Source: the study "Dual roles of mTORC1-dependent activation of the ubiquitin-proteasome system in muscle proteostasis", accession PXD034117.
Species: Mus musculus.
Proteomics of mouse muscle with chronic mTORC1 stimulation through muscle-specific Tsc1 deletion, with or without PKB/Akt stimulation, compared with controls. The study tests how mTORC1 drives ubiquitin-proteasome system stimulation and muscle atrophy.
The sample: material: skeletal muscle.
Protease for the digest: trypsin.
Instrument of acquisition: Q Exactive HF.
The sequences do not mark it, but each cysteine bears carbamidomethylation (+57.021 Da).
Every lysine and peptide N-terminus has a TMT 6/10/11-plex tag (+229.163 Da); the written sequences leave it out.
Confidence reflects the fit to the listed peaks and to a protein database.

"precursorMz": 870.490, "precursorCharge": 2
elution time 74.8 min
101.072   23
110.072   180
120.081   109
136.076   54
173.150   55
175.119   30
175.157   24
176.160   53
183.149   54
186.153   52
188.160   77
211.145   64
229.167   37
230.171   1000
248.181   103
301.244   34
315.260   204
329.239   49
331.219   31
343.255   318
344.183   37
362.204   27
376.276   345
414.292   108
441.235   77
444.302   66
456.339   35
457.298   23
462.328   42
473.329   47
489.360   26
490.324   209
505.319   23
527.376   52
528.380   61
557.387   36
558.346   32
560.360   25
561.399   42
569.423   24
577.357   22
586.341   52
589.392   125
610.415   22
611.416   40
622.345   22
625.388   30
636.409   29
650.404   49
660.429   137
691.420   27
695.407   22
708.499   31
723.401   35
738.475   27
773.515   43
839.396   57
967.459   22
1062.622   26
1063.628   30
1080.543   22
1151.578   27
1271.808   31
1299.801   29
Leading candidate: LFVALQGCMDK
Confidence in the match: near certain, 99%
Competing matches: none
Mods: only the fixed ones
Elemental formula: C72[13C]8H132N16[15N]2O20S2
Bond coverage: 8 of 10
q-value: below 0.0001
Protein: Very long-chain specific acyl-CoA dehydrogenase, mitochondrial (Acadvl, P50544)
Neutral mass: 1738.965 Da
Order not fixed by the main ion series: G7-C8, M9-D10
Peak assignments:
101.072   23 Imm-Q
110.072   180 unknown
120.081   109 Imm-F
136.076   54 unknown
173.150   55 unknown
175.119   30 unknown
175.157   24 unknown
176.160   53 unknown
183.149   54 unknown
186.153   52 unknown
188.160   77 unknown
211.145   64 unknown
229.167   37 unknown
230.171   1000 cleaved tag
248.181   103 unknown
301.244   34 unknown
315.260   204 a(1)
329.239   49 unknown
331.219   31 unknown
343.255   318 b(1)
344.183   37 unknown
362.204   27 unknown
376.276   345 y(1)
414.292   108 unknown
441.235   77 unknown
444.302   66 unknown
456.339   35 unknown
457.298   23 unknown
462.328   42 a(2)
473.329   47 unknown
489.360   26 unknown
490.324   209 b(2)
505.319   23 unknown
527.376   52 unknown
528.380   61 unknown
557.387   36 unknown
558.346   32 unknown
560.360   25 unknown
561.399   42 a(3)
569.423   24 unknown
577.357   22 unknown
586.341   52 unknown
589.392   125 b(3)
610.415   22 unknown
611.416   40 unknown
622.345   22 y(3)
625.388   30 unknown
636.409   29 unknown
650.404   49 unknown
660.429   137 b(4)
691.420   27 unknown
695.407   22 unknown
708.499   31 unknown
723.401   35 unknown
738.475   27 unknown
773.515   43 b(5)
839.396   57 y(5)
967.459   22 y(6)
1062.622   26 unknown
1063.628   30 unknown
1080.543   22 y(7)
1151.578   27 y(8)
1271.808   31 unknown
1299.801   29 unknown